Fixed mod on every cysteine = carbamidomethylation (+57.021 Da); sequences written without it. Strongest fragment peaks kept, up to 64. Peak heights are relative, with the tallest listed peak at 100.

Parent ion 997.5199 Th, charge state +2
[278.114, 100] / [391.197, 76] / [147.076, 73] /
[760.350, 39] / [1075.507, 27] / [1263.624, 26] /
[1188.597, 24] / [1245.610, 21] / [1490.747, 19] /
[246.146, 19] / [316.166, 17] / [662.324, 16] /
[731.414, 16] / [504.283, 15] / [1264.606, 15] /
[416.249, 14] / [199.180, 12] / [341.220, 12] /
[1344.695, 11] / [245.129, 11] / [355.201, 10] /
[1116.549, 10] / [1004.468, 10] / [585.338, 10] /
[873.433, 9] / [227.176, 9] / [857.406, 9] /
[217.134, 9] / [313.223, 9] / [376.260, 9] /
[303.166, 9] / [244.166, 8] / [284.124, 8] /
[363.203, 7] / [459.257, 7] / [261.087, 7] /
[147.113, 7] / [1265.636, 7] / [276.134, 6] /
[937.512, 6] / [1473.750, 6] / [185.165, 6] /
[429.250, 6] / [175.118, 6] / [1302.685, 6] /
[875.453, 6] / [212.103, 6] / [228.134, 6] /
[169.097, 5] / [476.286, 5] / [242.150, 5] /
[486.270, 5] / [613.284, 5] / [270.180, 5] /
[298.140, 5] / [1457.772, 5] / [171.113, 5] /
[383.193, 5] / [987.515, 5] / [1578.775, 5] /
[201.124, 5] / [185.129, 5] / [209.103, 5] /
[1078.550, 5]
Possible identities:
1) YNILPEKEEFPFALGVQ - firm, 99%
PTMs: none
Theoretical neutral mass: 1993.0197 Da
Error: +2.8 ppm
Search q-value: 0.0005
Source protein: Alpha-2-macroglobulin (A2M, P01023)
Residues: 1330-1346
Taxon: Homo sapiens
Ions assigned:
m/z 147.076: y1 +Q
m/z 246.146: y2 +V
m/z 303.166: y3 +G
m/z 416.249: y4 +L
m/z 731.414: y7 +PFA
m/z 1490.747: y13
m/z 278.114: b2 +YN
m/z 391.197: b3 +I
m/z 504.283: b4 +L
m/z 987.515: b8
m/z 1116.549: b9 +E
m/z 1263.624: b10 +F
m/z 1578.775: b13 +PFA
m/z 228.134: y2-H2O
m/z 261.087: b2-NH3
m/z 486.270: b4-H2O
m/z 1245.610: b10-H2O
m/z 363.203: a3
m/z 476.286: a4
m/z 171.113: internal-LG
m/z 185.129: internal-AL
m/z 199.180: internal-IL-CO
m/z 217.134: internal-FP-CO
m/z 227.176: internal-IL
m/z 242.150: internal-ALG
m/z 245.129: internal-FP
m/z 270.180: internal-LGV
m/z 316.166: internal-PFA
m/z 341.220: internal-NIL
m/z 429.250: internal-PFAL
m/z 585.338: internal-PFALGV
m/z 613.284: internal-PEKEE
m/z 760.350: internal-PEKEEF

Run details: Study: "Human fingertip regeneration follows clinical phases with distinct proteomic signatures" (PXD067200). Sample from Homo sapiens. Experimental condition: material: wound fluid; clinical group: fingertip amputation wound; treatment: silicone finger cap. The enzyme used for digestion was trypsin. Measurements were performed with Q Exactive HF as the instrument.